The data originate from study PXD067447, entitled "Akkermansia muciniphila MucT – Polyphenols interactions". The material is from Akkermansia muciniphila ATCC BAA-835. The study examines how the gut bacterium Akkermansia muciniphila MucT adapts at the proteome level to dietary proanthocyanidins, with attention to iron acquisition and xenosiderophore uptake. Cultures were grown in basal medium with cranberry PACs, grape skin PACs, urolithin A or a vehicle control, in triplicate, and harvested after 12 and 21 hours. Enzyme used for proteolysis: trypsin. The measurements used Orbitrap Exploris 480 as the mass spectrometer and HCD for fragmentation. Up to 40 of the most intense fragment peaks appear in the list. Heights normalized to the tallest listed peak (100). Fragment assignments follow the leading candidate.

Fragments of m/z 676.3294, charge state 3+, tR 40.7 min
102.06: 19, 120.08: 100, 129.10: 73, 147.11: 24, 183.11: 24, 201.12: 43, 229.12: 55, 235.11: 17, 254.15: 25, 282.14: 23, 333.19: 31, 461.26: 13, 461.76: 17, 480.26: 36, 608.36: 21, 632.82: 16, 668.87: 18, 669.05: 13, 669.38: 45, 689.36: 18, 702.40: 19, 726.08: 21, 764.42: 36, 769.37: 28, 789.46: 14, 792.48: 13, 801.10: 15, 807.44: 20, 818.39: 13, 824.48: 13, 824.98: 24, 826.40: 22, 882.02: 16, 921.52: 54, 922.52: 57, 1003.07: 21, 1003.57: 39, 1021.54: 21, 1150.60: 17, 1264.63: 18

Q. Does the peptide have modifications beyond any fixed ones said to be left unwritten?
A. Nope.

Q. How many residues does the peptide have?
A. The peptide is 17 residues long.

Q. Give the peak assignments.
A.
| m/z | ion |
|---|---|
| 147.11 | y1 +K |
| 333.19 | y2 +W |
| 480.26 | y3 +F |
| 608.36 | y4 +K |
| 792.48 | y6 +AL |
| 1021.54 | y8 +ND |
| 1150.60 | y9 +E |
| 1264.63 | y10 +N |
| 632.82 | y10(2+) |
| 689.36 | y11(2+) +L |
| 769.37 | y13(2+) +GC |
| 826.40 | y14(2+) +N |
| 229.12 | b2 +LD |
| 129.10 | y1-H2O |
| 201.12 | a2 |
| 102.06 | immonium E |
| 120.08 | immonium F |

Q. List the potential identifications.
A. LDFNGCLNENDALKFWK [99%]